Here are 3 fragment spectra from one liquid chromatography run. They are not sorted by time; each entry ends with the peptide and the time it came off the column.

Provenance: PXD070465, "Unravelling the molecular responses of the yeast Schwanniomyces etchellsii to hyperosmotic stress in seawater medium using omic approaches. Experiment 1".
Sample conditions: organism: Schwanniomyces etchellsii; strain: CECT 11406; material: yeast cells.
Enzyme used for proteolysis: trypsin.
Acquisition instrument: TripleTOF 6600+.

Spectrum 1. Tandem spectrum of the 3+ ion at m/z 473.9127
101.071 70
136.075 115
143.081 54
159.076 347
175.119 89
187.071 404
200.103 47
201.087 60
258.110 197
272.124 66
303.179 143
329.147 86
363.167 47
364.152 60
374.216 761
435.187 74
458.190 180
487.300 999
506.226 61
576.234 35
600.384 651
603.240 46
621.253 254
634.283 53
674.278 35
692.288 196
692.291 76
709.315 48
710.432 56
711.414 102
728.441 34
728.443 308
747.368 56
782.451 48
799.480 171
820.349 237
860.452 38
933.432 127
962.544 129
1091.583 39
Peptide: DAAAEYAQLLAQR, 99%
Peak assignments: immonium Q at 101.07, immonium Y at 136.08, int(AA) at 143.08, a2 at 159.08, y1 at 175.12, b2 at 187.07, int(AQ) at 200.10, int(AE) at 201.09, b3 at 258.11, int(AAE) at 272.12, y2 at 303.18, b4 at 329.15, int(YAQ) at 363.17, int(AEY) at 364.15, y3 at 374.22, int(AAEY) at 435.19, b5 at 458.19, y4 at 487.30, y5 at 600.38, b6-H2O at 603.24, b6 at 621.25, b7-H2O at 674.28, b7 at 692.29, y6-NH3 at 711.41, y6 at 728.44, y7-NH3 at 782.45, y7 at 799.48, b8 at 820.35, b9 at 933.43, y8 at 962.54, y9 at 1091.58
tR = 26.2 min

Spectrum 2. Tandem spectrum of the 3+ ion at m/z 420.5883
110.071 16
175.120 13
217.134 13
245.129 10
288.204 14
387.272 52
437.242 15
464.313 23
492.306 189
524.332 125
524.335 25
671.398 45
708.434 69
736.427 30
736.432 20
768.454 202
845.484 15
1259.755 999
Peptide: VRVHPFHVLR, 99%
Peak assignments: immonium H at 110.07, y1 at 175.12, y2 at 288.20, y3 at 387.27, b7^2 at 437.24, a4 at 464.31, b4 at 492.31, y4 at 524.33, y5 at 671.40, a6 at 708.43, b6 at 736.43, y6 at 768.45, precursor at 1259.76
tR = 11.0 min

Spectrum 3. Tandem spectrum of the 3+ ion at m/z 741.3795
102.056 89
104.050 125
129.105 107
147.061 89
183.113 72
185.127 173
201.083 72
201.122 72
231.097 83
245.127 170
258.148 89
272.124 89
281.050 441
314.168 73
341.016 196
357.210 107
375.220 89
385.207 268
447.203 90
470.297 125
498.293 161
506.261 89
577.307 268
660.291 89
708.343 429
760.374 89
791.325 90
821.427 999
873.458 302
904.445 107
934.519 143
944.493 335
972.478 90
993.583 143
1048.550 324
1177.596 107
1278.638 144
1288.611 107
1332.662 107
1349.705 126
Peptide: IAAELPFMATENIIMAMVEK, 99%
Peak assignments: immonium E at 102.06, immonium M at 104.05, b2 at 185.13, int(TE) at 231.10, y4-NH3^2 at 245.13, y2-H2O at 258.15, int(AAE) at 272.12, int(AEL) at 314.17, y3-H2O at 357.21, y3 at 375.22, b4 at 385.21, int(PFMA) at 447.20, a5 at 470.30, b5 at 498.29, y4 at 506.26, y5 at 577.31, y6 at 708.34, y7 at 821.43, b8 at 873.46, y8 at 934.52, b9 at 944.49, y9 at 1048.55, y10 at 1177.60, y11 at 1278.64, b12 at 1288.61, y12-NH3 at 1332.66, y12 at 1349.71
tR = 48.1 min